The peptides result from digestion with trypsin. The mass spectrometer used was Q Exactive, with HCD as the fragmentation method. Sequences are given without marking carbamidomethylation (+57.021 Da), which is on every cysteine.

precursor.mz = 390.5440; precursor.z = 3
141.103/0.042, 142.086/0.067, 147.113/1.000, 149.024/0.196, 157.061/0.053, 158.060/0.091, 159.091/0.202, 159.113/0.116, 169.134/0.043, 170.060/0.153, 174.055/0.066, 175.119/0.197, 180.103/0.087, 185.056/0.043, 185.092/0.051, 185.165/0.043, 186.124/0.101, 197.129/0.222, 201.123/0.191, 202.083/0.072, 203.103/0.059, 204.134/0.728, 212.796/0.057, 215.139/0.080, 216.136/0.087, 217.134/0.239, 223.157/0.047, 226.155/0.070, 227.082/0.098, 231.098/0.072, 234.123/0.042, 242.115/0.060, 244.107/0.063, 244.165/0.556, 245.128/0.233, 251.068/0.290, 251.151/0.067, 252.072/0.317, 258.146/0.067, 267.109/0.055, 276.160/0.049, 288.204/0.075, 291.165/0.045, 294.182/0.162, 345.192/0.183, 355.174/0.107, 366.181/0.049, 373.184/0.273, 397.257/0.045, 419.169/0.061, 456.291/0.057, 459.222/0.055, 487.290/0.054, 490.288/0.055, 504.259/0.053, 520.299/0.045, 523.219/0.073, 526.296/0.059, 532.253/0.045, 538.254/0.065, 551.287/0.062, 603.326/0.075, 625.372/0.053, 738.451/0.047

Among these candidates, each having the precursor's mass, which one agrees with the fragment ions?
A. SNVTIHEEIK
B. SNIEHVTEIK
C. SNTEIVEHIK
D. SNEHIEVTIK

Answer: C
Series b and y, matched ions: 2 for A, 3 for B, 6 for C and 2 for D.

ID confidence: 0.99
Peak labels:
y1 147.113
b2-NH3 185.056
b2 202.083
y3 397.257
y4 526.296
y5 625.372
y6 738.451